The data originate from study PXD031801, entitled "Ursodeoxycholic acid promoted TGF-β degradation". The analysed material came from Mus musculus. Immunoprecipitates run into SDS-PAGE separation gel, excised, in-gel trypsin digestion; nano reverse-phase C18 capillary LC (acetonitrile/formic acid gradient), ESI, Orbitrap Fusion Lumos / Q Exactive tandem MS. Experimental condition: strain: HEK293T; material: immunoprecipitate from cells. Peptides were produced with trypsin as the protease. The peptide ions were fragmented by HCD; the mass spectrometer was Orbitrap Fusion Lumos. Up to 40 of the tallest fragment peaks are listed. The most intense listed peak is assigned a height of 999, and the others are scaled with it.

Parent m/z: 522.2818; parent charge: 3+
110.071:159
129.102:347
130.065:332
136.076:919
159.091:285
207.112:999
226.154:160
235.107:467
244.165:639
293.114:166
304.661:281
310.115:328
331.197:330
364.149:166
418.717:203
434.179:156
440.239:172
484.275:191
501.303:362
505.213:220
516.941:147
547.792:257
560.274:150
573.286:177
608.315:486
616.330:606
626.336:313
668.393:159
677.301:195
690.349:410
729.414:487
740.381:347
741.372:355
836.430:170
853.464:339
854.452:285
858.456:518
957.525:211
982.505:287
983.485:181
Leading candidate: DNKLHVEIN[Deamidated]GISPK (almost certain, 99%)
Mods: deamidation on N9
Monoisotopic mass: 1563.8257 Da
Matched intensity: 42%
Cleavages seen: 8 of 13
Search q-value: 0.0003
Precursor neutral mass: 1563.824 Da
Stretches of unproven order: D1-L4, G10-I11, P13-K14
Fragment matches:
110.071:159 (Imm-H)
129.102:347 (y1-H2O+)
130.065:332 (none)
136.076:919 (none)
159.091:285 (none)
207.112:999 (none)
226.154:160 (y2-H2O+)
235.107:467 (none)
244.165:639 (y2+)
293.114:166 (none)
304.661:281 (b5++)
310.115:328 (none)
331.197:330 (y3+)
364.149:166 (none)
418.717:203 (b7++)
434.179:156 (none)
440.239:172 (none)
484.275:191 (y5-NH3+)
501.303:362 (y5+)
505.213:220 (none)
516.941:147 (none)
547.792:257 (y10++)
560.274:150 (none)
573.286:177 (none)
608.315:486 (b5+)
616.330:606 (y6+)
626.336:313 (none)
668.393:159 (none)
677.301:195 (none)
690.349:410 (none)
729.414:487 (y7+)
740.381:347 (none)
741.372:355 (none)
836.430:170 (b7+)
853.464:339 (none)
854.452:285 (none)
858.456:518 (y8+)
957.525:211 (y9+)
982.505:287 (none)
983.485:181 (none)